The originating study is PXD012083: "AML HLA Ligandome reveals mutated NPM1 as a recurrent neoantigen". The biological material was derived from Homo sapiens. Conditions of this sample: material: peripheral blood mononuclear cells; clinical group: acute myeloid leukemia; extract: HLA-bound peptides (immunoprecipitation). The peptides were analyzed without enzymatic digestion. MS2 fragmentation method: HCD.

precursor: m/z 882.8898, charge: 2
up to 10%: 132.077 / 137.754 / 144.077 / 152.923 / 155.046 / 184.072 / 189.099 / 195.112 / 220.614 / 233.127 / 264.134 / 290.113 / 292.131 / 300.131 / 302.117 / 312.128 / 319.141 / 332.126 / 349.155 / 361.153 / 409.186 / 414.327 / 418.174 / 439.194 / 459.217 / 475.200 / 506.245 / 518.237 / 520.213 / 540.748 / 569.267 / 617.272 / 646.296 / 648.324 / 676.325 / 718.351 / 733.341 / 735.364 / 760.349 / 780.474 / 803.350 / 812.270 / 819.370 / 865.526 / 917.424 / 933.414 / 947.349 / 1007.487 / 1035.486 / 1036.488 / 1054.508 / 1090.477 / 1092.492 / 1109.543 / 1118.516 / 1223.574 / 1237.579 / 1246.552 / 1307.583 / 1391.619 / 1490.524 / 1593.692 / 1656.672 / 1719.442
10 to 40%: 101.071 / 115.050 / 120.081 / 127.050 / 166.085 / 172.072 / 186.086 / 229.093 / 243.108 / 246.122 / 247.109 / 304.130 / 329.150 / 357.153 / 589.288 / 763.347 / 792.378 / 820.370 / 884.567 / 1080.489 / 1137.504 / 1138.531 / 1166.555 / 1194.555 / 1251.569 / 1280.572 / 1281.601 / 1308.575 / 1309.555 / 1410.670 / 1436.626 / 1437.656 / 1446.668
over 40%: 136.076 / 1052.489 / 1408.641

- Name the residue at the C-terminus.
  F = phenylalanine.

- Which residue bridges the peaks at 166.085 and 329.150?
  The two peaks differ by 163.065; this matches tyrosine (Y), residue mass 163.063.

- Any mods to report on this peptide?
  No modifications to list.

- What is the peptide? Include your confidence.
  GNFGGRSSGPYGGGGQYF
Assignment confidence: 0.99
Next best: none found

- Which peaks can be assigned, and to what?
  101.071 Imm-Q; 115.050 int. GG; 120.081 Imm-F; 136.076 Imm-Y; 144.077 a2; 155.046 b2-NH3; 166.085 y1; 172.072 b2; 186.086 int. GQ; 229.093 int. GGGG; 243.108 int. GGQ; 264.134 int. QY-CO; 292.131 int. QY; 300.131 int. GGGQ; 302.117 b3-NH3; 319.141 b3; 329.150 y2; 459.217 b10^2+; 540.748 b11^2+; 569.267 b12^2+; 589.288 b6; 617.272 b14-H2O^2+; 648.324 a7; 676.325 b7; 763.347 b8; 792.378 a9; 803.350 b9-NH3; 820.370 b9; 917.424 b10; 1052.489 a11; 1080.489 b11; 1137.504 b12; 1251.569 b14; 1280.572 a15; 1308.575 b15; 1408.641 a16; 1436.626 b16; 1593.692 y16

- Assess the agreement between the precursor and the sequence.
  theoretical_mz=882.8899; error=-0.1 ppm.

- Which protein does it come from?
  Heterogeneous nuclear ribonucleoprotein A1 (HNRNPA1, P09651), residues 331 to 348 (other genes whose proteins hold it: 1).